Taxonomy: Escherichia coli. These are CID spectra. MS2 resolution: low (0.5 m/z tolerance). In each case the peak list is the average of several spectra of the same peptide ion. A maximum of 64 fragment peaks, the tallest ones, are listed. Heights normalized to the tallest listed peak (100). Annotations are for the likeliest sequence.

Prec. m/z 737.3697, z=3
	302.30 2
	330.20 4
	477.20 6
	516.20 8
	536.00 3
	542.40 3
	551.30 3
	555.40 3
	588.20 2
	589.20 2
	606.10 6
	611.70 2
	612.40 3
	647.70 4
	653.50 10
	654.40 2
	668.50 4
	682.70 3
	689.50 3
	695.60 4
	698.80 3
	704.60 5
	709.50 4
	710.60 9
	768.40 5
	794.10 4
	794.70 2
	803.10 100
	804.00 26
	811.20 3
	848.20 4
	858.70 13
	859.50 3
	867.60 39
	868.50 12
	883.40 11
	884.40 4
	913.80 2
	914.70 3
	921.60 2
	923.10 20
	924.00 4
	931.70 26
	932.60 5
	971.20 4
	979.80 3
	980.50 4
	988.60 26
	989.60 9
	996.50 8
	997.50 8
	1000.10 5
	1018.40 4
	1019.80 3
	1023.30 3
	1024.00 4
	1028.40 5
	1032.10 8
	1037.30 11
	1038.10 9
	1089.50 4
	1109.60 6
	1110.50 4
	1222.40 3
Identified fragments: y4 (516.20) | y5 (653.50) | y6 (768.40) | y7 (883.40) | y8 (996.50) | y9 (1109.60) | y9 2+ (555.40) | y11 2+ (668.50) | y14 2+ (803.10) | y15 2+ (867.60) | y16 2+ (931.70) | y18 2+ (1032.10) | b4 (477.20) | b5 (606.10) | b10 2+ (551.30) | y15-H2O 2+ (858.70) | b5-H2O (588.20) | b5-NH3 (589.20) | y17 2+ or b9 (988.60) | y5 isotope (654.40) | y7 isotope (884.40) | y9 isotope (1110.50)
Peptide candidates:
* M(ox)SNQEPATILLIDDHPMLR: 99%
Modified residues: oxidation on M1
Calculated mass: 2209.0871 Da
Bond coverage: 11 of 18
Organism: Escherichia coli
Order not shown by the fragments: S2-N3, P6-T8, P16-R19